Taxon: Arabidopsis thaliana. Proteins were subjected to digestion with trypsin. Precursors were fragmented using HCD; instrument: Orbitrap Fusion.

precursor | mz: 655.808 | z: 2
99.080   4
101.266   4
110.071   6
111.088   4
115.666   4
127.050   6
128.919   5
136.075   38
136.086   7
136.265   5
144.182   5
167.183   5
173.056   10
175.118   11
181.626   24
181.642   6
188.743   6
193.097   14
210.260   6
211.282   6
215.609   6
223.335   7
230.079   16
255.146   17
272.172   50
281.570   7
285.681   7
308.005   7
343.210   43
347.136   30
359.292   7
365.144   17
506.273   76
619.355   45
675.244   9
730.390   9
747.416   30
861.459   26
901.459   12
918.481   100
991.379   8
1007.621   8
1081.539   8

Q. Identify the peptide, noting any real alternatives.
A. GDGYGNQIYAPR - 99%

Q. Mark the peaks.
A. y_1+ (175.118); y_2+ (272.172); y_3+ (343.210); y_4+ (506.273); y_5+ (619.355); y_6+ (747.416); y_7+ (861.459); y_8+ (918.481); y_9+ (1081.539); b_2+ (173.056); b_3+ (230.079); y_2-NH3+ (255.146); y_6-NH3+ (730.390); y_8-NH3+ (901.459); b_7-NH3+ (675.244); imm Y (136.075)

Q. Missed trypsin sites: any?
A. Zero.

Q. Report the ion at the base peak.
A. The annotation at m/z 918.481 is y_8+, which stands for the last 8 residues (GNQIYAPR), charge 1+.

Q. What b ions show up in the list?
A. b2 and b3.